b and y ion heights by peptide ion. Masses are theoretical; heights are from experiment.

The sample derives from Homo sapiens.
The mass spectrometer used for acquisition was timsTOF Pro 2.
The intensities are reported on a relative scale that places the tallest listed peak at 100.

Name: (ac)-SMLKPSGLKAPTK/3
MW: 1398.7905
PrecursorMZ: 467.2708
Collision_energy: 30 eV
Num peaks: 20
261.090 41 b2
345.213 75 y3
374.174 48 b3
401.245 67 y8^2+
416.250 38 y4
449.771 60 y9^2+
502.269 35 b4
513.819 100 y10^2+
544.345 32 y5
570.361 48 y11^2+
599.322 66 b5
627.350 25 b12^2+
635.881 46 y12^2+
657.429 54 y6
686.354 39 b6
714.451 40 y7
801.483 29 y8
898.536 33 y9
1026.631 53 y10
1139.715 27 y11

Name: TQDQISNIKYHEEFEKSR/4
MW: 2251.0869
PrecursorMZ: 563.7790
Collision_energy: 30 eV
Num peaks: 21
333.682 75 y5^2+
345.140 31 b3
390.246 72 y3
473.199 46 b4
519.289 67 y4
531.254 85 y8^2+
612.786 75 y9^2+
666.357 65 y5
676.833 56 y10^2+
729.355 100 b12^2+
733.375 55 y11^2+
787.358 58 b7
793.876 74 b13^2+
795.400 58 y6
833.913 79 y13^2+
890.455 79 y14^2+
924.442 66 y7
1061.501 20 y8
1191.600 35 b10
1224.564 20 y9
1352.659 30 y10

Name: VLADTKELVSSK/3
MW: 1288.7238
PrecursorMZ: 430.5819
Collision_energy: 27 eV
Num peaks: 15
234.145 52 y2
321.177 42 y3
420.245 27 y4
446.261 80 y8^2+
503.774 41 y9^2+
533.329 5 y5
539.293 100 y10^2+
595.835 77 y11^2+
628.366 37 b6
662.372 50 y6
790.467 36 y7
870.493 47 b8
891.515 13 y8
1006.542 23 y9
1077.579 11 y10

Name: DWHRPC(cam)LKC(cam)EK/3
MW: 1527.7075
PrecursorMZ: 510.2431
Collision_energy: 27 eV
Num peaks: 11
467.728 52 y7^2+
545.778 43 y8^2+
547.272 69 b8^2+
564.281 17 y4
595.274 44 b4
614.308 100 y9^2+
691.808 63 b10^2+
852.357 32 b6
934.448 44 y7
965.441 45 b7
1093.536 34 b8

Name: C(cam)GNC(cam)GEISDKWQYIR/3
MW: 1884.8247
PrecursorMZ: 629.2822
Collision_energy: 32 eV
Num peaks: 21
288.203 47 y2
332.102 57 b3
383.206 43 y5^2+
451.266 67 y3
492.133 59 b4
548.283 100 y8^2+
579.325 33 y4
604.825 49 y9^2+
654.261 60 b11^2+
669.346 34 y10^2+
678.197 61 b6
697.857 77 y11^2+
765.404 43 y5
777.872 28 y12^2+
834.894 47 y13^2+
863.404 50 y14^2+
893.499 65 y6
993.340 11 b9
1008.526 5 y7
1095.558 39 y8
1337.685 14 y10

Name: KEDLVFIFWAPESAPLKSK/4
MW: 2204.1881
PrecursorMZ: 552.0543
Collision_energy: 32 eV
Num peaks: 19
362.240 45 y3
373.172 35 b3
475.324 26 y4
478.774 87 y9^2+
486.256 56 b4
514.293 35 y10^2+
572.377 38 y5
585.324 59 b5
607.332 54 y11^2+
643.414 27 y6
680.867 44 y12^2+
730.446 57 y7
732.393 100 b6
845.477 44 b7
859.488 27 y8
860.477 48 y15^2+
956.541 36 y9
992.545 16 b8
1027.578 27 y10

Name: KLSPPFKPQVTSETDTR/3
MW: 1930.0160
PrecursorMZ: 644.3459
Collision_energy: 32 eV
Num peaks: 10
567.275 71 y10^2+
708.316 58 y6
720.398 92 b13^2+
753.383 22 y13^2+
801.910 89 y14^2+
809.364 100 y7
828.436 45 b15^2+
845.426 84 y15^2+
901.968 98 y16^2+
1133.543 70 y10

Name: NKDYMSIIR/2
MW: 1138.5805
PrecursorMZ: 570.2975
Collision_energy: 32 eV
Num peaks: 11
243.145 38 b2
358.172 43 b3
401.287 63 y3
488.319 35 y4
619.360 26 y5
652.276 13 b5
739.308 45 b6
782.423 81 y6
852.392 23 b7
897.450 100 y7
965.476 22 b8

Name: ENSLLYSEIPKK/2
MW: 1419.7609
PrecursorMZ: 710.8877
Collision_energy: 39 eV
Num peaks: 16
244.093 35 b2
275.208 22 y2
331.125 27 b3
372.261 31 y3
444.209 43 b4
485.345 19 y4
557.293 53 b5
614.387 25 y5
701.419 35 y6
720.356 19 b6
864.483 100 y7
936.431 28 b8
977.567 62 y8
1049.515 19 b9
1090.651 11 y9
1177.683 16 y10

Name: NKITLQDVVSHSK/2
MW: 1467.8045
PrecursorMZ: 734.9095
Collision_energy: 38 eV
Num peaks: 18
234.145 55 y2
356.229 100 b3
371.204 49 y3
457.277 70 b4
458.236 65 y4
557.304 84 y5
570.361 60 b5
656.373 85 y6
698.420 100 b6
771.400 63 y7
813.446 21 b7
899.458 70 y8
912.515 98 b8
1011.583 22 b9
1012.542 57 y9
1098.615 47 b10
1113.590 98 y10
1226.674 70 y11